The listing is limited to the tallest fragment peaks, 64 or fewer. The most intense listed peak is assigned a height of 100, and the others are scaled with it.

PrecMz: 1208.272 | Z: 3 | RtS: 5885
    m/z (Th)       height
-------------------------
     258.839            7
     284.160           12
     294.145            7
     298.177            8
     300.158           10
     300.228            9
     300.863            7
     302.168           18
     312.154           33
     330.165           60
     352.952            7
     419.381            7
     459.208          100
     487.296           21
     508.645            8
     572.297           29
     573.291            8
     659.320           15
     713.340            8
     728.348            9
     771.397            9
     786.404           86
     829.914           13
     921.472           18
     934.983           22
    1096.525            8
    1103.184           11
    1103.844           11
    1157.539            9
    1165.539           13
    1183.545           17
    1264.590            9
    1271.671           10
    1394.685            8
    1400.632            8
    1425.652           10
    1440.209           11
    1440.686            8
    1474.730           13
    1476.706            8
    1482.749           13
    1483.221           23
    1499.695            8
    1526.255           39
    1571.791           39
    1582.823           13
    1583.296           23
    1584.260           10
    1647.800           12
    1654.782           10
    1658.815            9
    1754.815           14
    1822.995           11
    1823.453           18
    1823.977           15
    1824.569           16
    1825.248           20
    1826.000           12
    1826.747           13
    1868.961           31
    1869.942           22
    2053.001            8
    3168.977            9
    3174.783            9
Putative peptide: (+42.01)-SSLEISSSCFSLETKLPLSPPLVEDSAFEPSRK, high
PTMs: acetylation on the N-terminus
Molecular formula: C160H256N38O55S
Theoretical neutral mass: 3621.8124 Da
Backbone bonds with an ion: 12 of 32
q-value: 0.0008
Source protein: Molybdopterin synthase catalytic subunit (MOCS2, O96007)
Location: 2-34
Protein's organism: Homo sapiens
Observed mass: 3621.794 Da
Residues the ladder does not order: S1-L3, S7-L16, P17-L18, P21-L22, E24-D25, S26-E29, P30-K33
Identified fragments:
300.16 y5-NH3++
302.17 a3+
312.15 b3-H2O+
330.17 b3+
459.21 b4+
487.30 y4+
572.30 b5+
659.32 b6+
728.35 b7-H2O+
786.40 y14++
829.91 y15++
921.47 y8+
934.98 y17++
1165.54 y10+
1264.59 y11+
1474.73 y13+
1482.75 y27++
1526.26 y28++
1571.79 y14+
1582.82 y29++
1658.82 y15+
1754.82 b16+
1868.96 y17+

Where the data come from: Organism of origin: Homo sapiens. For digestion, trypsin was used. Run on Q Exactive HF-X, fragmented with HCD.